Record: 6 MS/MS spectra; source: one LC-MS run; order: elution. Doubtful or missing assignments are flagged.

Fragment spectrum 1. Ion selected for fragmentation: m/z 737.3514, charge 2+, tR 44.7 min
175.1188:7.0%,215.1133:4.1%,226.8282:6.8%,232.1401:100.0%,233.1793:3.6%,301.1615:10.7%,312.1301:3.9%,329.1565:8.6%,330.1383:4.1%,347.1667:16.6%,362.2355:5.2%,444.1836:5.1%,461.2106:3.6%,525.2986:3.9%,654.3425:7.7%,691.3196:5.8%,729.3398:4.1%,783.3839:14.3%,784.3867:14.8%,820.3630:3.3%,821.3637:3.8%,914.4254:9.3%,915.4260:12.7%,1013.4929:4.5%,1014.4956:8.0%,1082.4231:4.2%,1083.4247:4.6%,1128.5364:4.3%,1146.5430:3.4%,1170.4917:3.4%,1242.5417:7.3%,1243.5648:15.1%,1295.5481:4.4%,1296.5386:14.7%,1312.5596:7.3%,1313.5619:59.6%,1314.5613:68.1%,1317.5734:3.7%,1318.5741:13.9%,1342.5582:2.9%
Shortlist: {"[TMTpro]-GYEEMVNN[Deamidated]GR": 0.99}
Annotation:
175.1188,y1
215.1133,y2-NH3
232.1401,y2
329.1565,y3-H2O
330.1383,y3-NH3
347.1667,y3
362.2355,b1
444.1836,y4-NH3
461.2106,y4
525.2986,b2
654.3425,b3
691.3196,y6
783.3839,b4
820.3630,y7
914.4254,b5
1013.4929,b6

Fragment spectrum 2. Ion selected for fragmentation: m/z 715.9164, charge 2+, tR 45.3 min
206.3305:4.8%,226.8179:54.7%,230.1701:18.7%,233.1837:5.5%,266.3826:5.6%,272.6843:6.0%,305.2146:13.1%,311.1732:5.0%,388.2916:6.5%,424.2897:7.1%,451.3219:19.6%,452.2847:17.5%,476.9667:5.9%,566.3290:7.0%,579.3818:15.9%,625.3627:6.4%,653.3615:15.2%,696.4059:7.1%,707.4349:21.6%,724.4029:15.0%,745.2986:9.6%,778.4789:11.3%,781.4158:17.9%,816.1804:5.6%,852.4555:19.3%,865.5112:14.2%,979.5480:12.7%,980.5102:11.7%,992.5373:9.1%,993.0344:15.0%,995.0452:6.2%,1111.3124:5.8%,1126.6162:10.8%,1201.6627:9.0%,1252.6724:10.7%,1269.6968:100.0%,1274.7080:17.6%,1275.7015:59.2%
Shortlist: {"[TMTpro]-FNSAGAQK[TMTpro]": 0.99}
Annotation:
305.2146,tag ion
424.2897,a1
451.3219,y1
452.2847,b1
566.3290,b2
579.3818,y2
625.3627,a3
653.3615,b3
696.4059,a4
707.4349,y4
724.4029,b4
778.4789,y5
781.4158,b5
852.4555,b6
865.5112,y6
979.5480,y7
980.5102,b7

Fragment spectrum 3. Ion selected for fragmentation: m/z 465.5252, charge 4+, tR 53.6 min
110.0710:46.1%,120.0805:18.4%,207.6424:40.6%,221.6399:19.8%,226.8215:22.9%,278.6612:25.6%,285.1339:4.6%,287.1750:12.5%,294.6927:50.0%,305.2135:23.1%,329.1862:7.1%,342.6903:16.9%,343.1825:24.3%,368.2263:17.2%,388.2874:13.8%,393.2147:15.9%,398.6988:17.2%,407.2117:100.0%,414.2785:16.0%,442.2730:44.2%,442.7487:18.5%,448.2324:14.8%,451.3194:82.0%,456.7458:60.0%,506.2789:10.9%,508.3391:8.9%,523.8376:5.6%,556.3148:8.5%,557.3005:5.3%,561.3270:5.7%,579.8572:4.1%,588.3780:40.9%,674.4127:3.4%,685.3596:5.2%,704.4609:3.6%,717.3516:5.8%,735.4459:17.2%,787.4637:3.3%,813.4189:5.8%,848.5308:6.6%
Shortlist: {"[TMTpro]-HNQ[Deamidated]QVVLFHK[TMTpro]": 0.80, "[TMTpro]-HN[Deamidated]QQVVLFHK[TMTpro]": 0.10, "[TMTpro]-HNQQ[Deamidated]VVLFHK[TMTpro]": 0.05}
Annotation for the leading candidate:
110.0710,imm H
120.0805,imm F
221.6399,b1²⁺
278.6612,b2²⁺
285.1339,int FH
294.6927,y2²⁺
305.2135,tag ion
343.1825,b3²⁺
368.2263,y3²⁺
398.6988,b4-NH3²⁺
407.2117,b4²⁺
414.2785,a1
442.2730,b1
448.2324,b5-NH3²⁺
451.3194,y1
456.7458,b5²⁺
506.2789,b6²⁺
523.8376,y6²⁺
556.3148,b2
588.3780,y2
685.3596,b3
735.4459,y3
813.4189,b4
848.5308,y4

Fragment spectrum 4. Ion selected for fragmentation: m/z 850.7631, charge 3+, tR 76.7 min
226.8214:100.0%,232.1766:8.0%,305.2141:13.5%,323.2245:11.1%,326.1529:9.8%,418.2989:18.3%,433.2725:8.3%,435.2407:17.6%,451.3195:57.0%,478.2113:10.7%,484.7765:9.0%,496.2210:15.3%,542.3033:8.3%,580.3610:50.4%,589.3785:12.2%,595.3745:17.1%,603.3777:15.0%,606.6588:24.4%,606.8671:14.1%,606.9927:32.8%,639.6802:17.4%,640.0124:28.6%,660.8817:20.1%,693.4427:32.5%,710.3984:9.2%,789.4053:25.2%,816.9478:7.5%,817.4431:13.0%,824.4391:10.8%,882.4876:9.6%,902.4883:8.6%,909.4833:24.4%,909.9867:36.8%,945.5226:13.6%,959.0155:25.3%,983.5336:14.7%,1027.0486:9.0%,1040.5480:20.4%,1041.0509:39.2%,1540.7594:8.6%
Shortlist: {"[TMTpro]-LFETSTPSFTYM[Oxidation]NDGSK[TMTpro] at M+1": 0.85, "[TMTpro]-LFETSTP[Oxidation]SFTYMNDGSK[TMTpro] at M+1": 0.05}
Annotation for the leading candidate:
305.2141,tag ion
418.2989,b1
451.3195,y1
595.3745,y3
710.3984,y4
824.4391,y5
882.4876,b5
983.5336,b6

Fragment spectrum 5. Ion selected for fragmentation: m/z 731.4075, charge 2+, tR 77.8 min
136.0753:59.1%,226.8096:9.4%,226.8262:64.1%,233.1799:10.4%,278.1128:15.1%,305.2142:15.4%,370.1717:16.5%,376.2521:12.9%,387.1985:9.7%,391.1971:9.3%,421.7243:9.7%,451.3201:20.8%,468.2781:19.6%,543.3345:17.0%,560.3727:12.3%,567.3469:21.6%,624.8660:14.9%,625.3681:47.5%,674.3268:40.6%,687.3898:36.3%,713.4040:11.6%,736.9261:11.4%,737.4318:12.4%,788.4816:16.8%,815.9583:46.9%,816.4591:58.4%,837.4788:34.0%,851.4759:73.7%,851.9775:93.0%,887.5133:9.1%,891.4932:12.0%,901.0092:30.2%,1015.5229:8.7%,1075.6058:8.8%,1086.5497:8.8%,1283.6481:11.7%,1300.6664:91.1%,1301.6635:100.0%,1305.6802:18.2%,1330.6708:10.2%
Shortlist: {"[TMTpro]-AALIDCLAPDR": 0.85, "another sequence or form": 0.15}
Annotation:
305.2142,tag ion
370.1717,y3-NH3
376.2521,b1
387.1985,y3
560.3727,b3
674.3268,y6
788.4816,b5
891.4932,b6
1015.5229,y9
1075.6058,b8
1086.5497,y10

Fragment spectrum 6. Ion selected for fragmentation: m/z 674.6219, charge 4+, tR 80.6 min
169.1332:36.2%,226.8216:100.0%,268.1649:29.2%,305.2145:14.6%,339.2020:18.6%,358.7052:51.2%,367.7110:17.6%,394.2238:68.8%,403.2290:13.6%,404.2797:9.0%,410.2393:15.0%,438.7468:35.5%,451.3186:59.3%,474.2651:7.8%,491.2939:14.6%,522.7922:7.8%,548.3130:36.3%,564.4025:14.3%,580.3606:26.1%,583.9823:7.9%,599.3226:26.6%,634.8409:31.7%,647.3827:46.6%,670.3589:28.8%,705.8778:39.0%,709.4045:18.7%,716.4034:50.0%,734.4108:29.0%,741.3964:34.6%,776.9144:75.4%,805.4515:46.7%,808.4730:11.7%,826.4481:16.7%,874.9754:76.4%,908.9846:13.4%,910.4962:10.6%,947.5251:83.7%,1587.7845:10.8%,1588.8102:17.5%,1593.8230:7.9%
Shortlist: not identified

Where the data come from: For digestion, trypsin was used. The spectra were recorded on Orbitrap Fusion Lumos.